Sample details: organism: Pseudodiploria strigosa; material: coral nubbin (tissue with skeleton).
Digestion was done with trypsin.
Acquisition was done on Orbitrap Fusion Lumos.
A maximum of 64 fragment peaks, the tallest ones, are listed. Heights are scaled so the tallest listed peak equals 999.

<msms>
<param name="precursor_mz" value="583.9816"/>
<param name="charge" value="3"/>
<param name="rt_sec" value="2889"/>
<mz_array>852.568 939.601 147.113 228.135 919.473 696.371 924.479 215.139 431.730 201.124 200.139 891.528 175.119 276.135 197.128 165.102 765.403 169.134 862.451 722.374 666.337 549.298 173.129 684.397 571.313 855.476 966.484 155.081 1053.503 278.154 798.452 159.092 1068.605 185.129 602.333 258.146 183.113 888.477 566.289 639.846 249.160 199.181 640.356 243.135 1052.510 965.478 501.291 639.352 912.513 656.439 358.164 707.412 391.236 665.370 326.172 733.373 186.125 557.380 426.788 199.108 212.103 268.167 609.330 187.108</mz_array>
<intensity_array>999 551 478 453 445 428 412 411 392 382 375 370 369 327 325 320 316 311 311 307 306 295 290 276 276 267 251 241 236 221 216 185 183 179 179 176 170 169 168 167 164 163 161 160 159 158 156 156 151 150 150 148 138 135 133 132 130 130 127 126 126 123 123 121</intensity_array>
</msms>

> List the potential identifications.
IAKEEIFGPVM(+15.99)QIMK
Confidence in the match: 0.99

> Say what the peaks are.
{"y1": 147.11, "y2": 278.15, "y3": 391.24, "y5": 666.34, "y6": 765.40, "y7": 862.45, "y7^2": 431.73, "y8": 919.47, "b2": 185.13, "b5": 571.31, "b6": 684.40, "b8": 888.48, "y5-CH4SO": 602.33, "y7-CH4SO": 798.45, "y8-CH4SO": 855.48}

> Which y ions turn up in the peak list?
y1, y2, y3, y5, y6, y7 and y8.